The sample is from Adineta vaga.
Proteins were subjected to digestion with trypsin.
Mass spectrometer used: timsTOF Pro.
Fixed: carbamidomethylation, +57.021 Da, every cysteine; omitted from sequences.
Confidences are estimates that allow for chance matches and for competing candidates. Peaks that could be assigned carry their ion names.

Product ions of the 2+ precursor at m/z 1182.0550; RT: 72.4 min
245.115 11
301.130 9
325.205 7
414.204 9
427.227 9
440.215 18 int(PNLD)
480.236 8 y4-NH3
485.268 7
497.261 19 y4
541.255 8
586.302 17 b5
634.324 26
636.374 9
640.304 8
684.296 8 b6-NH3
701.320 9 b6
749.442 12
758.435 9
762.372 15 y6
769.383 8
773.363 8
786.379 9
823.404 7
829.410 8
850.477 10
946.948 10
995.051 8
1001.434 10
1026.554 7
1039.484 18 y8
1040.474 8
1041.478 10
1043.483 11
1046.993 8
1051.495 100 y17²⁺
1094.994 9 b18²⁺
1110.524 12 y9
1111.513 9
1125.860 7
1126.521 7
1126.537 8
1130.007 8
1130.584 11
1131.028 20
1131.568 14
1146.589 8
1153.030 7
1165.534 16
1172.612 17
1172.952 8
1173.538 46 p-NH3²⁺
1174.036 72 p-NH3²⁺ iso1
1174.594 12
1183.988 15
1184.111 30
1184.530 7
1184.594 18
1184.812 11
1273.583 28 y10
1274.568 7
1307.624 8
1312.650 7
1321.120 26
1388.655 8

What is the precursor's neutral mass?
The neutral mass is 2362.095 Da, from (m/z − 1.00728) × 2.

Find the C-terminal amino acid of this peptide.
The residue is arginine (R).

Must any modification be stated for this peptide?
No.

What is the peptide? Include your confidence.
NFPNLDEFIYAYNHQANHR, probability 0.99

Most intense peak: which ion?
Ion: y17²⁺. m/z: 1051.495. Corresponds to the last 17 residues (PNLDEFIYAYNHQANHR), charge 2+.